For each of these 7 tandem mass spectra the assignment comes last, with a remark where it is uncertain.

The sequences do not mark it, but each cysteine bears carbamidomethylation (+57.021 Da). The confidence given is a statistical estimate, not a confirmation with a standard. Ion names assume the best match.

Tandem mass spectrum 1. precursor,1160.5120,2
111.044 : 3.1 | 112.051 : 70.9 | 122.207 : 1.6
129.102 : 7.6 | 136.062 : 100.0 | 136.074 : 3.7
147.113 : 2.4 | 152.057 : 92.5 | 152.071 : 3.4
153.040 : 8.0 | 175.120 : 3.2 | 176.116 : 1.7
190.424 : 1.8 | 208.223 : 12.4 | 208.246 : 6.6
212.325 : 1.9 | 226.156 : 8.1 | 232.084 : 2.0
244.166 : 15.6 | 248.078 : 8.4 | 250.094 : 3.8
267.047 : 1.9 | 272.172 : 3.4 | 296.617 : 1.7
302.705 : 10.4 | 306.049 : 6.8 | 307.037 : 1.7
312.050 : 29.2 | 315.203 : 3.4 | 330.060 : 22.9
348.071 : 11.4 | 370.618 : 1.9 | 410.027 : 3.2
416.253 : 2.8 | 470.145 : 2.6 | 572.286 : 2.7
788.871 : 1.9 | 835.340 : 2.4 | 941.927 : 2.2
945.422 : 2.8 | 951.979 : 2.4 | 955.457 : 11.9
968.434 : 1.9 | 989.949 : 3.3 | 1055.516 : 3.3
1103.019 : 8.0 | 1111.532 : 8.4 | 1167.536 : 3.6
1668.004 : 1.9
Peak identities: 147.113 is y(1) +K, 244.166 is y(2) +P, 315.203 is y(3) +A, 416.253 is y(4) +T, 1055.516 is y(10), 129.102 is y(1)-H2O, 226.156 is y(2)-H2O, 955.457 is b(10)-H3PO4, 1167.536 is b(12)-H3PO4, 989.949 is b(20)-H3PO4(2+), 1111.532 is p-H3PO4(2+)
Leading candidate: NASTDALRGS[Phospho]PDHTTNGETAPK
ID confidence: fair
Lower-ranked matches: NAST[Phospho]DALRGSPDHTTNGETAPK [speculative]; NAS[Phospho]TDALRGSPDHTTNGETAPK [speculative]
Protein: Bud site selection protein 7 (NCU04511, Q7RY52)

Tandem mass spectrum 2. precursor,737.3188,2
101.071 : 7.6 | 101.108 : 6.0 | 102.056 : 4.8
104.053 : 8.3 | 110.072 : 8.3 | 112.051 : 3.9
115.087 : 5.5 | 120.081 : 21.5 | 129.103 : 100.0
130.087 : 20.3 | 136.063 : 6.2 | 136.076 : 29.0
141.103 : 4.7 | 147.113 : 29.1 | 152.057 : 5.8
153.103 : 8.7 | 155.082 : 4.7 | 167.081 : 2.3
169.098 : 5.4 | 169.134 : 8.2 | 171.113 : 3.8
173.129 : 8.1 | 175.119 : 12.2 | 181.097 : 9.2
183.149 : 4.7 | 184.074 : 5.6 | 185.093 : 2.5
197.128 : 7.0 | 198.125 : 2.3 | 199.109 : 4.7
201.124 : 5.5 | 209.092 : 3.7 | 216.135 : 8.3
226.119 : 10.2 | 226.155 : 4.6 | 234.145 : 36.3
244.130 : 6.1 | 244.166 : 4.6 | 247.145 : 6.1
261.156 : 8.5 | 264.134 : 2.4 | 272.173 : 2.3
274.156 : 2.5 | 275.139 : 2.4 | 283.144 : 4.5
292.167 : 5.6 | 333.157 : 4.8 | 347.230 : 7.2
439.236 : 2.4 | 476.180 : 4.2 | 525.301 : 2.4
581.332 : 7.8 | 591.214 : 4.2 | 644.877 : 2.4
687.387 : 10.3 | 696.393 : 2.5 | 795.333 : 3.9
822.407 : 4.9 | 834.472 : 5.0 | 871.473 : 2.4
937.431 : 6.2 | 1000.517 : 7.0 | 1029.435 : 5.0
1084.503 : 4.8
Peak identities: 147.113 is y(1) +K, 234.145 is y(2) +S, 347.230 is y(3) +L, 581.332 is y(5) +YA, 292.167 is b(2) +KY, 439.236 is b(3) +F, 129.103 is y(1)-H2O, 130.087 is y(1)-NH3, 216.135 is y(2)-H2O, 822.407 is y(8)-H3PO4, 937.431 is y(9)-H3PO4, 1084.503 is y(10)-H3PO4, 274.156 is b(2)-H2O, 275.139 is b(2)-NH3, 795.333 is b(7)-H3PO4, 1029.435 is b(9)-H3PO4, 101.108 is a(1), 120.081 is F immonium, 136.076 is Y immonium
Leading candidate: KYFDS[Phospho]GDYALSK
ID confidence: firm
Protein: mRNA stability protein (NCU02932, Q7SHH2)
Order taken from the database: K1-Y2, D4-D7, Y8-A9

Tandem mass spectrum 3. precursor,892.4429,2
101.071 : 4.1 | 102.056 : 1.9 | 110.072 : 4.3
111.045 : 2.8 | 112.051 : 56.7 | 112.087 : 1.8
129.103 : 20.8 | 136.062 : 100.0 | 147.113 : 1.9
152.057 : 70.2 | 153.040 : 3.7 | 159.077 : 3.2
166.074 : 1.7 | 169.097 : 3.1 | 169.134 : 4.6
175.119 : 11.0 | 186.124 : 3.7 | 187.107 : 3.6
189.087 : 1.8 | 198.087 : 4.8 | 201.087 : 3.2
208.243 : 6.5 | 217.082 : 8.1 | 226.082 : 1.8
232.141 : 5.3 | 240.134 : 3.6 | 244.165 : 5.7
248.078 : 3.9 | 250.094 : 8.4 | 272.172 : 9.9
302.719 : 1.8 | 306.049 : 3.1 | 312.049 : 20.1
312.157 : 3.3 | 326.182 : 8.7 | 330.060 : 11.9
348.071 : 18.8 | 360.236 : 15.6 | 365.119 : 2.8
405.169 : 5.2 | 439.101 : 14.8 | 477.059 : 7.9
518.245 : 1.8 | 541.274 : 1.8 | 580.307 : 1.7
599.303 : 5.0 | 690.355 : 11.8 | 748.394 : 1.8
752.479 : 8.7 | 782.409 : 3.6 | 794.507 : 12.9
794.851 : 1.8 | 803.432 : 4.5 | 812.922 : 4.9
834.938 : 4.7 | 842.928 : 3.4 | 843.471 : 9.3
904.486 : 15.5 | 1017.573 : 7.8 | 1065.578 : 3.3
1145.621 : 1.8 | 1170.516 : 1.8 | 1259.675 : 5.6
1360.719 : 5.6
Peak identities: 175.119 is y(1) +R, 232.141 is y(2) +G, 360.236 is y(3) +K, 690.355 is y(6) +TND, 803.432 is y(7) +I, 904.486 is y(8) +T, 1017.573 is y(9) +I, 1145.621 is y(10) +Q, 1259.675 is y(11) +N, 1360.719 is y(12) +T, 198.087 is b(3)-H3PO4, 326.182 is b(4)-H3PO4, 541.274 is b(6)-H3PO4, 782.409 is b(8)-H3PO4, 101.071 is Q immonium, 112.087 is R-NH3 immonium
Leading candidate: GT[Phospho]GKTNQITITNDKGR
ID confidence: good
Lower-ranked matches: GTGKT[Phospho]NQITITNDKGR [speculative]
Protein: Heat shock 70 kDa protein (hsps-1, Q01233)
Order taken from the database: G1-K4, T11-D13

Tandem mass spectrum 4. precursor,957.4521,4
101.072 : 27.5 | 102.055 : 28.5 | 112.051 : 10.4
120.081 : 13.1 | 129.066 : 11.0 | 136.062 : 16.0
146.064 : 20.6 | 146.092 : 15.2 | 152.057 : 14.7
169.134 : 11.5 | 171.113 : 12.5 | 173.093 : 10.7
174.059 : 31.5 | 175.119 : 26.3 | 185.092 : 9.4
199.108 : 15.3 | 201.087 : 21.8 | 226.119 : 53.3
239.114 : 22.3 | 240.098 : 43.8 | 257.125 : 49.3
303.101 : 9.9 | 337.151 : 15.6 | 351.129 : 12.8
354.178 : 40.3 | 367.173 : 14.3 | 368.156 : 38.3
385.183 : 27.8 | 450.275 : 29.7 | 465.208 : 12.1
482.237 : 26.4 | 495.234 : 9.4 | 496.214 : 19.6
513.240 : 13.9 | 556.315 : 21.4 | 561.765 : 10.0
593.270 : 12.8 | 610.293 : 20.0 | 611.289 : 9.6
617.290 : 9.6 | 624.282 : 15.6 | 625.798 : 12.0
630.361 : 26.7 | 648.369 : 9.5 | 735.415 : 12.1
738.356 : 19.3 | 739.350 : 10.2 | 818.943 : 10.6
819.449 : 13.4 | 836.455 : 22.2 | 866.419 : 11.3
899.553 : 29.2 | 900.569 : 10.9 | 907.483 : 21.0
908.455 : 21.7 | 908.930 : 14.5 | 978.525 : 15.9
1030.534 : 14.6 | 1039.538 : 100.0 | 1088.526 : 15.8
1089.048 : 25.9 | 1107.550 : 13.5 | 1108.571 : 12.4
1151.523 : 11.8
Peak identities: 175.119 is y(1) +R, 630.361 is y(6), 450.275 is y(8)(2+) +LR, 556.315 is y(10)(2+) +PD, 1088.526 is y(19)(2+), 174.059 is b(1) +[Acetyl]-M, 303.101 is b(2) +E, 818.943 is y(15)-H3PO4(2+), 1039.538 is y(19)-H3PO4(2+), 146.064 is a(1), 354.178 is int(PQQ), 385.183 is int(QQQ), 482.237 is int(PQQQ), 513.240 is int(QQQQ), 610.293 is int(PQQQQ), 738.356 is int(PQQQQQ), 101.072 is Q immonium, 102.055 is E immonium, 819.449 is y(15)-H3PO4(2+) isotope
Leading candidate: [Acetyl]-MEPQQQQQQQQQVPSEQSLQQS[Phospho]PDLRPASLSR
ID confidence: tentative
Lower-ranked matches: [Acetyl]-MEPQQQQQQQQQVPSEQS[Phospho]LQQSPDLRPASLSR [speculative]
Protein: Calcineurin binding protein (NCU01504, Q1K5K7)

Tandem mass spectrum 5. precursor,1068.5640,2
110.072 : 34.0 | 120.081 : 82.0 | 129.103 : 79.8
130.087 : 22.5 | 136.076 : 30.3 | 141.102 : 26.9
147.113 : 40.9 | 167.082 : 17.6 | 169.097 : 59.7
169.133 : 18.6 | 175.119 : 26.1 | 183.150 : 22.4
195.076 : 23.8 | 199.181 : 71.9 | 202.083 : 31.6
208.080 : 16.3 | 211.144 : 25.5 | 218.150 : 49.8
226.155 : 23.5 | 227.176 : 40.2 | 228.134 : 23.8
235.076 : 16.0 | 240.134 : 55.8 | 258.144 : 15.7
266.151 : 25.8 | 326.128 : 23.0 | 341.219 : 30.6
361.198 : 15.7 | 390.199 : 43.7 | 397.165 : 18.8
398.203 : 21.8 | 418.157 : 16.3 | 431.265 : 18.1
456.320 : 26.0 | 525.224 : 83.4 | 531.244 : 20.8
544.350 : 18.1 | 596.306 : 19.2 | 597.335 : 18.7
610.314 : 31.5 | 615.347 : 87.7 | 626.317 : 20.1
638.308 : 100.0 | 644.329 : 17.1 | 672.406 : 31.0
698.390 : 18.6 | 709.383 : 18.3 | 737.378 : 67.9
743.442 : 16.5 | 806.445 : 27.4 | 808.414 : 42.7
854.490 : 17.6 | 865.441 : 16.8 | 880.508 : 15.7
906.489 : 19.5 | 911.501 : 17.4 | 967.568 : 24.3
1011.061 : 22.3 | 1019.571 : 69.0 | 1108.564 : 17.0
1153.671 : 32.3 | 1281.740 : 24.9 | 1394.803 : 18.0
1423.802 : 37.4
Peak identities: 147.113 is y(1) +K, 218.150 is y(2) +A, 390.199 is y(4) +GD, 615.347 is y(6) +PK, 227.176 is b(2) +LI, 341.219 is b(3) +N, 644.329 is b(6) +SSE, 129.103 is y(1)-H2O, 130.087 is y(1)-NH3, 597.335 is y(6)-H2O, 698.390 is y(7)-H3PO4, 854.490 is y(8)-H3PO4, 967.568 is y(9)-H3PO4, 1153.671 is y(11)-H3PO4, 1281.740 is y(12)-H3PO4, 1394.803 is y(13)-H3PO4, 906.489 is y(17)-H3PO4(2+), 1423.802 is b(13)-H3PO4, 865.441 is b(15)-NH3(2+), 199.181 is a(2), 1019.571 is p-H3PO4(2+), 398.203 is int(PKGD), 418.157 is int(NSSE)
Leading candidate: LINSSEIQSVLRT[Phospho]PKGDAK
ID confidence: good
Protein: 60S ribosomal protein L4-A (NCU03757, Q1K7B7)
Order taken from the database: S4-E6, I7-T13, P14-K15, G16-D17

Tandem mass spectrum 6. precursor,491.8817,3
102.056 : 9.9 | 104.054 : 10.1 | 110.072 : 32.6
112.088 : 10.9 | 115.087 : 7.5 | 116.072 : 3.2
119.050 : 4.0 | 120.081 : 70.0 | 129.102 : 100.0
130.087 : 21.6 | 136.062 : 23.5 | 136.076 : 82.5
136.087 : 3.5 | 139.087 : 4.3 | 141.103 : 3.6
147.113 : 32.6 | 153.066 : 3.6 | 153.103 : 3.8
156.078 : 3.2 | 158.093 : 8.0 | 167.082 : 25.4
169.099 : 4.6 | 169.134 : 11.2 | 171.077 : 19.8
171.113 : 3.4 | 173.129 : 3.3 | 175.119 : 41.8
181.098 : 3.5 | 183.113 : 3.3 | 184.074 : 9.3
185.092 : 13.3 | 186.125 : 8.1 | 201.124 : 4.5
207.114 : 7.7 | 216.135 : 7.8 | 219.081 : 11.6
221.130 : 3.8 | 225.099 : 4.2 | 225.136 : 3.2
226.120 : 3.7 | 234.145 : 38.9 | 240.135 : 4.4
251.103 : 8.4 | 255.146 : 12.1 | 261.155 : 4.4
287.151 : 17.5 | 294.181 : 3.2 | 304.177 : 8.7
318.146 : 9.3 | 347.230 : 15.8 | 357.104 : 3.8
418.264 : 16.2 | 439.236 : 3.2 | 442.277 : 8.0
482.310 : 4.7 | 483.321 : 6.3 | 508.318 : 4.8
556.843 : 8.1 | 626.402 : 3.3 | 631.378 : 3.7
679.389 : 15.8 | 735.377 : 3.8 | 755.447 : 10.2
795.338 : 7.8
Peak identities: 147.113 is y(1) +K, 234.145 is y(2) +S, 347.230 is y(3) +L, 418.264 is y(4) +A, 439.236 is b(3) +KYF, 129.102 is y(1)-H2O, 130.087 is y(1)-NH3, 216.135 is y(2)-H2O, 201.124 is y(4)-NH3(2+), 735.377 is y(7)-H2O, 795.338 is b(7)-H3PO4, 120.081 is F immonium, 136.076 is Y immonium
Leading candidate: KYFDS[Phospho]GDYALSK
ID confidence: good
Lower-ranked matches: KYFDSGDY[Phospho]ALSK [speculative]
Protein: mRNA stability protein (NCU02932, Q7SHH2)
Order taken from the database: K1-F3, D4-Y8

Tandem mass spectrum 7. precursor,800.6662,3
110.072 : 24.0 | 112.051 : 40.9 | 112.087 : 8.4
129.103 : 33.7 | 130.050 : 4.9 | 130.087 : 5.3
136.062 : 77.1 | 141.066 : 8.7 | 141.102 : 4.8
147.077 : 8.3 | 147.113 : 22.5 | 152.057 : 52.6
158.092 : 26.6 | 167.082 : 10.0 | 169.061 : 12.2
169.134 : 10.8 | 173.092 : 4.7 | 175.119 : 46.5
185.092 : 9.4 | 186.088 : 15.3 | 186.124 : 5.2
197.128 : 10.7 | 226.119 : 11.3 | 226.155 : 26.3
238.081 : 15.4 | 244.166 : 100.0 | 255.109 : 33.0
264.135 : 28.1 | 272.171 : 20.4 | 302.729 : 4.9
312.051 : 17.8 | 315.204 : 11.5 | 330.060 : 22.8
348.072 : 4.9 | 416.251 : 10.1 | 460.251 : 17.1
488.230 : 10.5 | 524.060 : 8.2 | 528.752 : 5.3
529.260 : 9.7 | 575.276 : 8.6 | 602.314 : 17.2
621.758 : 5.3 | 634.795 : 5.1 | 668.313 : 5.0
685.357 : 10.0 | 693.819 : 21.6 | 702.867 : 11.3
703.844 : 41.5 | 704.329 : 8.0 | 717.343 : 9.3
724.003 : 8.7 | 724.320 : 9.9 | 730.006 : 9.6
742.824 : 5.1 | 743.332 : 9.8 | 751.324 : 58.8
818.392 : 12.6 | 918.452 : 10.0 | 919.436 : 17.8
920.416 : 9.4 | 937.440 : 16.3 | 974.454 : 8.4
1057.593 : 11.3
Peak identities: 147.113 is y(1) +K, 244.166 is y(2) +P, 315.204 is y(3) +A, 416.251 is y(4) +T, 602.314 is y(6) +GE, 918.452 is y(9) +TTN, 186.088 is b(2) +NA, 129.103 is y(1)-H2O, 130.087 is y(1)-NH3, 226.155 is y(2)-H2O, 169.061 is b(2)-NH3, 255.109 is b(3)-H3PO4, 158.092 is a(2), 110.072 is H immonium, 112.087 is R-NH3 immonium
Leading candidate: NAS[Phospho]TDALRGS[Phospho]PDHTTNGETAPK
ID confidence: fair
Lower-ranked matches: NAST[Phospho]DALRGS[Phospho]PDHTTNGETAPK [speculative]; NAS[Phospho]T[Phospho]DALRGSPDHTTNGETAPK [speculative]

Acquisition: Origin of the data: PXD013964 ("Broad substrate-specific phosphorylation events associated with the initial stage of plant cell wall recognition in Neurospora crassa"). The sample analysed here came from Neurospora crassa. Mycelia lysed, reduced, alkylated, trypsin digested, C18 desalted; 200 µg peptides enriched for phosphopeptides by Fe3+-NTA IMAC; label-free LC-MS/MS on Q Exactive (HF) for global and phospho-proteome. The peptides result from digestion with trypsin.